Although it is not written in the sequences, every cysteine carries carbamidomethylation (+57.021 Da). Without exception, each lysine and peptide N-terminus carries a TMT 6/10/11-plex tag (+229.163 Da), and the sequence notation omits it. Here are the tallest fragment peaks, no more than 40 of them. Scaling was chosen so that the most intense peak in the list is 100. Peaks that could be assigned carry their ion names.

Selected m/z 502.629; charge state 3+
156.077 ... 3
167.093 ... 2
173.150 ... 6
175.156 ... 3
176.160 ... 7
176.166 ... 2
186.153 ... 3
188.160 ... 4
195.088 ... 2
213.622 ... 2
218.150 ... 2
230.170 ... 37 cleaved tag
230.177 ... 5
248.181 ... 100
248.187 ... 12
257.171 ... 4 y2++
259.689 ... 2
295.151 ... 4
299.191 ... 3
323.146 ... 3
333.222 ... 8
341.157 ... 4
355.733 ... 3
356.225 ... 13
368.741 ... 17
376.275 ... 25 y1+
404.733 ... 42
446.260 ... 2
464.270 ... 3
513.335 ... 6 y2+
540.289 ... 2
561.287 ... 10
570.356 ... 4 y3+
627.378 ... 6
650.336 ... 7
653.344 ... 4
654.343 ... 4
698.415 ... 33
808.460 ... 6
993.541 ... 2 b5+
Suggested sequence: M[Oxidation]DSKGHK - 90%
Formula: C56[13C]12H115N14[15N]3O18S; Intensity explained: 19%; Bonds covered: 3 of 6

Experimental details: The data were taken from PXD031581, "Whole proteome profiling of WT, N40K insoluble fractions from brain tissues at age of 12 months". Species of origin: Mus musculus. The enzyme used for digestion was trypsin. Recorded with HCD fragmentation (instrument: Q Exactive HF).